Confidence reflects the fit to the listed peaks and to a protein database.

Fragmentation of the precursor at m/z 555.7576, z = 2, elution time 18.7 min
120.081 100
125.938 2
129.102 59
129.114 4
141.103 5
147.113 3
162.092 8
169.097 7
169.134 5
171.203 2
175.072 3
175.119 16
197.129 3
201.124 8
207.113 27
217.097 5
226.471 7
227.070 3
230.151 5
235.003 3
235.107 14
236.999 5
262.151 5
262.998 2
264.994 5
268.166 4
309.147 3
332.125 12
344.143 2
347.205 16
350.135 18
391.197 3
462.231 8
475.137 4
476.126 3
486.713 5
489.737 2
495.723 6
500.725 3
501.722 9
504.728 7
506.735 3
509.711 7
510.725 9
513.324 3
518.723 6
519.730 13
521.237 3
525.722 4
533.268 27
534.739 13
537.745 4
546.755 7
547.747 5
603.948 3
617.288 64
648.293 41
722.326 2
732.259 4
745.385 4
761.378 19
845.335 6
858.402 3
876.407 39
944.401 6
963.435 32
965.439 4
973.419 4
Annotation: y1 175.119 | y3 347.205 | y4 462.231 | y5 533.268 | y6 648.293 | y7 761.378 | y8 876.407 | y9 963.435 | b2 235.107 | b3 350.135 | y8-H2O 858.402 | b2-H2O 217.097 | b3-H2O 332.125 | a2 207.113 | p-H2O 2+ 546.755 | int. DLD 344.143 | Imm-F 120.081 | Imm-R 129.114
First choice: FSDLDADTAR (prob. 99%)
Mods: none | Formula: C46H71N13O19 | Precursor mass error: +1.6 ppm | Intensity explained: 52% | Bonds covered: 8 of 9 | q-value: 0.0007 | Observed mass: 1109.501 Da | Order not fixed by the main ion series: T8-A9

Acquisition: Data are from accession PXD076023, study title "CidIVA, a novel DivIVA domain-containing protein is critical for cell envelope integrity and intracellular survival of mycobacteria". Conditions of this sample: organism: Mycobacterium smegmatis; material: cell lysate immunoprecipitate; treatment: anti-FLAG pull-down; time: 12 h growth. Protein digestion was performed with trypsin. Instrument and fragmentation method: orbitrap, HCD.